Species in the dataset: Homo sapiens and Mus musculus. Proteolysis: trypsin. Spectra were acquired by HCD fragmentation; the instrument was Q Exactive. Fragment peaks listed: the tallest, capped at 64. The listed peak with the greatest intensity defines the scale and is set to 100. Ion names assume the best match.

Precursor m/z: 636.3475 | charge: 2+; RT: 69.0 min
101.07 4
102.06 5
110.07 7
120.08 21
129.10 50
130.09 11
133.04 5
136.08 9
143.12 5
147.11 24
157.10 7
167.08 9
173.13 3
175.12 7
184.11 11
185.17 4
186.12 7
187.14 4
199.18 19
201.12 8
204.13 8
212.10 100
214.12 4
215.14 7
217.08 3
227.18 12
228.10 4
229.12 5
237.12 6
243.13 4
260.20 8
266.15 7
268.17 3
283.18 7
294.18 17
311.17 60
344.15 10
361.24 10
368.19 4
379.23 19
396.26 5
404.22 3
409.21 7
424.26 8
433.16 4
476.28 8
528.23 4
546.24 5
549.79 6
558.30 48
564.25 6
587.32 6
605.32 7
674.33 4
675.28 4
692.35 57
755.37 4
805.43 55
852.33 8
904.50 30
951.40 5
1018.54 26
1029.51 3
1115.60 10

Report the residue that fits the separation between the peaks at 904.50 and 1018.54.
They sit 114.04 apart, and that matches asparagine (N) (residue mass 114.04).

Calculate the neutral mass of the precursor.
With 1.00728 as the proton mass, (m/z − 1.00728) × 2 = 1270.680 Da.

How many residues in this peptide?
Its length is 12 residues.

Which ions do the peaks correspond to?
  102.06 immonium E
  129.10 a2
  130.09 y1-NH3
  147.11 y1
  157.10 b2
  173.13 internal IS-CO
  184.11 internal PN-CO
  186.12 internal NV-CO
  187.14 internal TL-CO
  201.12 internal IS
  212.10 internal PN
  214.12 internal NV
  215.14 internal TL
  217.08 internal SE
  260.20 y2
  311.17 internal VPN
  361.24 y3
  368.19 b4
  424.26 internal PNVI
  433.16 internal SEDT
  476.28 y4
  549.79 y10-NH3++
  558.30 y10++
  605.32 y5
  692.35 y6
  805.43 y7
  904.50 y8
  1018.54 y9
  1115.60 y10

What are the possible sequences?
GVPNVISEDTLK [99%]
Likely interfering peptide: LLATLC[Carbamidomethyl]SAEVC[Carbamidomethyl]QC[Carbamidomethyl]AEGK/3 at m/z 637.30, with y2 204.13, b2 227.18, y4 404.22, y5 564.25, y7 852.33, y8 951.40